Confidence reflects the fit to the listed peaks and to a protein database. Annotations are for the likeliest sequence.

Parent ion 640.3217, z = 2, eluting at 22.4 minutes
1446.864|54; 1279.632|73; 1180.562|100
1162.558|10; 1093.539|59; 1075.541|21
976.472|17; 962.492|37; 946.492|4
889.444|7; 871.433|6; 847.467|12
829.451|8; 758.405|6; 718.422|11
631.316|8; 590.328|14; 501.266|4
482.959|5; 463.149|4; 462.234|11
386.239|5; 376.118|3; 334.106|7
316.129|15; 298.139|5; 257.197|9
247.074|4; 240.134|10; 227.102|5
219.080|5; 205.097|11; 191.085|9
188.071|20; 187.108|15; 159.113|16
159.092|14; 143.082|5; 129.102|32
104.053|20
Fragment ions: y1 (205.097) | y3 (462.234) | y4 (590.328) | y5 (718.422) | y6 (847.467) | y7 (962.492) | y8 (1093.539) | y9 (1180.562) | b2 (187.108) | b8 (946.492) | b9 (1075.541) | y2-H2O (316.129) | y6-H2O (829.451) | y9-H2O (1162.558) | a2 (159.113) | parent-H2O++ (631.316) | parent (1279.632) | int(SM-CO) (191.085) | int(SM) (219.080) | int(MD) (247.074) | int(KK) (257.197) | int(SMD) (334.106) | int(MDE) (376.118) | int(EKK) (386.239) | int(SMDE) (463.149) | int(DEKK) (501.266) | immonium M (104.053) | immonium W (159.092)
Top candidate: VSMDEKKKEW [99%]
PTMs: none
Chemical formula: C56H90N14O18S
Share of listed intensity explained: 75%
Bonds covered: 9 of 9
Source protein: Surfeit locus protein 4 (SURF4, O15260)
Taxon: Homo sapiens
Stretches of unproven order: none

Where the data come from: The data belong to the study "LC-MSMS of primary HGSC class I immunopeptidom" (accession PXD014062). The sample material stems from Homo sapiens. Conditions of this sample: material: ovarian tumor tissue; clinical group: high-grade serous ovarian carcinoma; extract: MHC class I immunoprecipitated peptides (W6/32). These are peptides measured without any protease digest. MS/MS acquired on Q Exactive HF.